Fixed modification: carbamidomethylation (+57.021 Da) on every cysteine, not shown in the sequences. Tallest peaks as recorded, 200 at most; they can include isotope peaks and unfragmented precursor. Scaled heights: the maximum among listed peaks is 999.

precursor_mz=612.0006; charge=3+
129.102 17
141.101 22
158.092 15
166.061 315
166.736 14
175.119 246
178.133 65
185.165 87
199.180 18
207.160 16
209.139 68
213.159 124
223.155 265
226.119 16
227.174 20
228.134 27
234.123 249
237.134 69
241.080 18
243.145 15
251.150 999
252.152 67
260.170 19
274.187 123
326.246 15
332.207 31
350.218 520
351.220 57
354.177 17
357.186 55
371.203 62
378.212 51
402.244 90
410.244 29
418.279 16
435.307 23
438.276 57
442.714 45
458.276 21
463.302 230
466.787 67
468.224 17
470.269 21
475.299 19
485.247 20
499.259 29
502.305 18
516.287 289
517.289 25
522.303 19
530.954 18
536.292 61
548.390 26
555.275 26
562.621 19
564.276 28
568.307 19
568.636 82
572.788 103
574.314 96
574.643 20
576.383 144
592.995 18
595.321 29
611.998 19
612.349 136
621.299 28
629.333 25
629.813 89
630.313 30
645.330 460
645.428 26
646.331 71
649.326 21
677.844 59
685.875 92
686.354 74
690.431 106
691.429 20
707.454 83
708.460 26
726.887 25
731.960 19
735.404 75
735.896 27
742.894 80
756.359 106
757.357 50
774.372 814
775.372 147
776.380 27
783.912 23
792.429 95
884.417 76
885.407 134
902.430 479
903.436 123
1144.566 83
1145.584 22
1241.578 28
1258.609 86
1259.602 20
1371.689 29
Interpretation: LHVLLNK[+114.0429]QEENQVR [firm, 99%]
Chemical formula: C78H132N26O25 | Calculated mass: 1832.9857 Da | Precursor mass error: -3.1 ppm | Share of listed intensity explained: 79% | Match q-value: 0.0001 | Stretches of unproven order: L1-H2
Fragment matches:
158.092 → y1-NH3
175.119 → y1
185.165 → int. VL-CO
199.180 → int. LL-CO
209.139 → int. HV-CO
213.159 → int. VL
223.155 → a2
227.174 → int. LL
228.134 → int. LN
237.134 → int. HV
251.150 → b2
252.152 → b2 13C
274.187 → y2
326.246 → int. VLL
332.207 → b3-H2O
350.218 → b3
351.220 → b3 13C
357.186 → int. NK[+114.0429]
371.203 → int. K[+114.0429]Q
402.244 → y3
435.307 → a4
442.714 → y7-H2O(2+)
458.276 → b7-NH3(2+)
463.302 → b4
466.787 → b7(2+)
470.269 → int. LNK[+114.0429]
485.247 → int. NK[+114.0429]Q
499.259 → y4-NH3
516.287 → y4
517.289 → y4 13C
522.303 → b8-NH3(2+)
548.390 → a5
564.276 → y8-NH3(2+)
572.788 → y8(2+)
576.383 → b5
611.998 → precursor(3+)
621.299 → y9-NH3(2+)
629.813 → y9(2+)
630.313 → y9(2+) 13C
645.330 → y5
646.331 → y5 13C
677.844 → y10-NH3(2+)
686.354 → y10(2+)
690.431 → b6
691.429 → b6 13C
742.894 → y11(2+)
756.359 → y6-H2O
757.357 → y6-H2O 13C
774.372 → y6
775.372 → y6 13C
776.380 → y6 13C2
783.912 → y12-NH3(2+)
792.429 → y12(2+)
884.417 → y7-H2O
885.407 → y7-NH3
902.430 → y7
903.436 → y7 13C
1144.566 → y8
1241.578 → y9-NH3
1258.609 → y9
1259.602 → y9 13C
1371.689 → y10

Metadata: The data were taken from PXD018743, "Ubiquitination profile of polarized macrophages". Sample source (organism): Mus musculus. Experimental condition: material: macrophages; treatment: lipopolysaccharide; extract: K-ε-GG ubiquitin remnant peptide enrichment. Digestion: trypsin. Instrument = Q Exactive; fragmentation = HCD.